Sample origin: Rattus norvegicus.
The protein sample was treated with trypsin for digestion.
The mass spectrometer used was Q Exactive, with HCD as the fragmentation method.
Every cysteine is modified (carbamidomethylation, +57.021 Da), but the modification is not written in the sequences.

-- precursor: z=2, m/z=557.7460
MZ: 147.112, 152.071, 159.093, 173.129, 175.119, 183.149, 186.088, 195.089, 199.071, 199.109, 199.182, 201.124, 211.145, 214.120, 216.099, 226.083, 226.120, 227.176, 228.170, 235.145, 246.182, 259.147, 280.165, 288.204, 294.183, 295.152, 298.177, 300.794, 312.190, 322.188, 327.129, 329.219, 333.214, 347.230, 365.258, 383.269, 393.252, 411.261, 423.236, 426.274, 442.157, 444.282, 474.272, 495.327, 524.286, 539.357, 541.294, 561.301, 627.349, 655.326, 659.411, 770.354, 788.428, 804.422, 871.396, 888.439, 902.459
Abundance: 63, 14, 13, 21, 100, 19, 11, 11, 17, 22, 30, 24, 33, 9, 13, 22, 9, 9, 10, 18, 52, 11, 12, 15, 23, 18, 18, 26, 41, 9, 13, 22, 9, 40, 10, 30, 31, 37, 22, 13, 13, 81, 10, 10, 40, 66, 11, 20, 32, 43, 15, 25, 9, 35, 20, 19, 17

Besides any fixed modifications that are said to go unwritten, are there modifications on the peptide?
None.

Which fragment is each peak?
175.119 is y1 +R, 322.188 is y2 +F, 423.236 is y3 +T, 524.286 is y4 +T, 655.326 is y5 +M, 770.354 is y6 +D, 871.396 is y7 +T, 226.083 is b2-H2O, 327.129 is b3-H2O, 442.157 is b4-H2O, 216.099 is a2

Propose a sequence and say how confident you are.
* ENTDMTTFR, near certain

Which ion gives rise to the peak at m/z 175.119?
m/z 175.119 corresponds to y1, i.e. the last residue (R), charge 1+.

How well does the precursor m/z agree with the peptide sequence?
From the calculated m/z, 557.7453, an error of +1.2 ppm follows.